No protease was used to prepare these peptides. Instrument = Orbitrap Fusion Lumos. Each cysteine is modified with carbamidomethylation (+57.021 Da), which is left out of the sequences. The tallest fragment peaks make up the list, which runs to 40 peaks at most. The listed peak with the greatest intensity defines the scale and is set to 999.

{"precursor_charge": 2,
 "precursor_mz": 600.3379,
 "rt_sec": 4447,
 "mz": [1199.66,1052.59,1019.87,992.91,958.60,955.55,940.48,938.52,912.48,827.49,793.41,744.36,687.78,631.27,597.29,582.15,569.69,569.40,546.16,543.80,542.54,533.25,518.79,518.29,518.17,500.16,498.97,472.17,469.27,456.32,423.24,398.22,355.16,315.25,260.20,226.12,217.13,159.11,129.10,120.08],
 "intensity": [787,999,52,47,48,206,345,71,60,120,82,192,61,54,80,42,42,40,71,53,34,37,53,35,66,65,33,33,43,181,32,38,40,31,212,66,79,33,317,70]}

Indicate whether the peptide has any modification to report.
Nope.

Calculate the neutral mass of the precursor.
Applying (m/z − 1.00728) × 2 yields 1198.661 Da.

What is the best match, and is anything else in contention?
FPQEELPVKL
Estimated confidence: secure

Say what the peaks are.
260.20 y2, 456.32 y4, 569.40 y5, 827.49 y7, 955.55 y8, 1052.59 y9, 631.27 b5, 744.36 b6, 940.48 b8, 938.52 y8-NH3, 469.27 y8-H2O(2+), 518.29 y9-NH3(2+), 217.13 a2, 912.48 a8, 1199.66 precursor, 226.12 int PQ, 355.16 int PQE, 597.29 int PQEEL, 120.08 imm F

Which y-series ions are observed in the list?
y2, y4, y5, y7, y8 and y9.